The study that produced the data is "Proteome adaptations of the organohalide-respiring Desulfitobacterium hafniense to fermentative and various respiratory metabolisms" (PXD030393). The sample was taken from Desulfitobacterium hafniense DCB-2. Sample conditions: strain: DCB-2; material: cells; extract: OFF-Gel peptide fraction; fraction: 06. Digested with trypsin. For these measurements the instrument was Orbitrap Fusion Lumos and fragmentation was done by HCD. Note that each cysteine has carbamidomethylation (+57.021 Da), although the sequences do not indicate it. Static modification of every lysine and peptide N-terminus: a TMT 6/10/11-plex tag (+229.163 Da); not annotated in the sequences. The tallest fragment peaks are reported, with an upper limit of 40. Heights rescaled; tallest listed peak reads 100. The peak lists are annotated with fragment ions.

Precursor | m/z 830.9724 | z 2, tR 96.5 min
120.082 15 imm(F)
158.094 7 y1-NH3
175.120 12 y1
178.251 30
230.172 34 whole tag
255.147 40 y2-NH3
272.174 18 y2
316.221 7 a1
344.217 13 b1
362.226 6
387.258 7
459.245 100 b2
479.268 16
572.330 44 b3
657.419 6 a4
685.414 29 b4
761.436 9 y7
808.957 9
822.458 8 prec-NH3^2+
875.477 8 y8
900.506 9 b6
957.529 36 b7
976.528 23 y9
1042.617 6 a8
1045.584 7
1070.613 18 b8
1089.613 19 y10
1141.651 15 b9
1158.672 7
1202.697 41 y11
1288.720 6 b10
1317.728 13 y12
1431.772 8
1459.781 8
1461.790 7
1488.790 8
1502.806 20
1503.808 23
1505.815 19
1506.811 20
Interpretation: NDIITNGLAFTPR, confident, 99%
Modified residues: only the fixed ones
Chemical formula: C71[13C]4H122N19[15N]O22
Calculated monoisotopic mass: 1659.9147 Da
Backbone bonds with an ion: 12 of 12
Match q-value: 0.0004
Protein: Radical SAM domain protein (Dhaf_4175, B8FTU1)
Location: 118-130